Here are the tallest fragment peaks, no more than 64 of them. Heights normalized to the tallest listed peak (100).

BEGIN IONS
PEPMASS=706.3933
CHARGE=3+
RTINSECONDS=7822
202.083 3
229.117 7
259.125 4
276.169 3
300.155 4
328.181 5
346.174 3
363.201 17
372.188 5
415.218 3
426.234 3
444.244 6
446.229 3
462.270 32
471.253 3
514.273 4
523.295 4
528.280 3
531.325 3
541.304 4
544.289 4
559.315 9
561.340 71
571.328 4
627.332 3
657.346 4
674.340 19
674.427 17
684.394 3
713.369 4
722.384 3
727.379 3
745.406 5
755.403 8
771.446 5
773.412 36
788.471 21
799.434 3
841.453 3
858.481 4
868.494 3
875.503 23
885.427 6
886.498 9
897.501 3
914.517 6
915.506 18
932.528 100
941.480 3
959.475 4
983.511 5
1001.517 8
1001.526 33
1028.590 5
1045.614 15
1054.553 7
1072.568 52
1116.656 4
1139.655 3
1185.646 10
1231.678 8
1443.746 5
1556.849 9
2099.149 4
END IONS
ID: KTESIDVLDALGSNIVVSTR (almost certain)
PTMs: none
Error: +9.7 ppm
Explained intensity: 80%
Bonds covered: 15 of 19
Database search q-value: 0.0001
Organism: Xenopus laevis
Precursor neutral mass: 2116.158 Da
Peak labels: y2 (276.17); y3 (363.20); y4 (462.27); y5 (561.34); y6 (674.43); y7 (788.47); y8 (875.50); y9 (932.53); y10 (1045.61); y11 (1116.66); y12 (1231.68); b4 (446.23); b5 (559.32); b6 (674.34); b7 (773.41); b8 (886.50); b9 (1001.52); b10 (1072.57); b11 (1185.65); b14 (1443.75); b14^2 (722.38); b15 (1556.85); y3-17 (346.17); y7-17 (771.45); y8-17 (858.48); y9-18 (914.52); y9-17 (915.51); y10-17 (1028.59); b5-18 (541.30); b7-18 (755.40); b8-18 (868.49); b9-18 (983.51); b10-18 (1054.55); b10-17^2 (528.28); b14-18^2 (713.37); internal SN (202.08)

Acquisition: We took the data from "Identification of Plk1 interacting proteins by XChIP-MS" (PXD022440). In terms of species, the sample is from Xenopus laevis. The study asks which chromatin-bound and nuclear proteins interact with Polo-like kinase 1 during unperturbed DNA replication in Xenopus egg extracts. Sperm nuclei replicated in extract for 15 or 60 minutes were cross-linked, their chromatin was sheared, and it was immunoprecipitated with anti-Plk1 or pre-immune control serum before shotgun proteomics. Sample conditions: material: chromatin immunoprecipitate from sperm nuclei replicated in egg extract; extract: formaldehyde cross-linked chromatin immunoprecipitation, in-gel tryptic digest. The enzyme used for digestion was trypsin. The instrument in this experiment was TripleTOF 4600.